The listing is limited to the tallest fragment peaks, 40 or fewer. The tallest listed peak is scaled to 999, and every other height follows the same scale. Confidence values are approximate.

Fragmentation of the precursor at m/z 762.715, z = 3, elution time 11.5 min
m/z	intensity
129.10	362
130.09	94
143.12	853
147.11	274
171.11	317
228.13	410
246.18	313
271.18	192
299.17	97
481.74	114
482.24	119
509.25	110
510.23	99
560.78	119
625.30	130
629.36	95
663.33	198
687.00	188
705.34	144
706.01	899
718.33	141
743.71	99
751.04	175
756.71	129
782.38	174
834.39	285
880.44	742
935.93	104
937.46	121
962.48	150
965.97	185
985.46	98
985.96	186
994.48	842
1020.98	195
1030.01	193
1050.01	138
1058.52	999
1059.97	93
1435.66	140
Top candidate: GLGAGGNPVKGEESAKENSEEVK, very strong, 99%
Chemical formula: C94H156N28O38
Calculated monoisotopic mass: 2285.1135 Da
Share of listed intensity explained: 91%
Taxon: Methanococcus maripaludis
Precursor neutral mass: 2285.123 Da
Fragment annotation:
y1 +K: 147.11
y2 +V: 246.18
y6: 705.34
y7 +E: 834.39
y8 +K: 962.48
y8^2+: 481.74
y10^2+ +SA: 560.78
y11^2+ +E: 625.30
y13 +GE: 1435.66
y13^2+: 718.33
y14^2+ +K: 782.38
y16^2+ +PV: 880.44
y17^2+ +N: 937.46
y18^2+ +G: 965.97
y19^2+ +G: 994.48
y20^2+ +A: 1030.01
y20^3+: 687.00
y21^2+ +G: 1058.52
y21^3+: 706.01
y22^3+ +L: 743.71
b2 +GL: 171.11
b3 +G: 228.13
b4 +A: 299.17
b21^2+: 1020.98
y1-H2O: 129.10
y1-NH3: 130.09
y19-NH3^2+: 985.96
y21-NH3^2+: 1050.01
b7-H2O: 509.25
b7-NH3: 510.23
a2: 143.12
a4: 271.18
prec-H2O^3+: 756.71

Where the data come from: Species listed for the study: Nitratidesulfovibrio vulgaris str. Hildenborough and Methanococcus maripaludis S2. Peptides were produced with trypsin as the protease. Spectra were acquired by HCD fragmentation; the instrument was Orbitrap Exploris 480.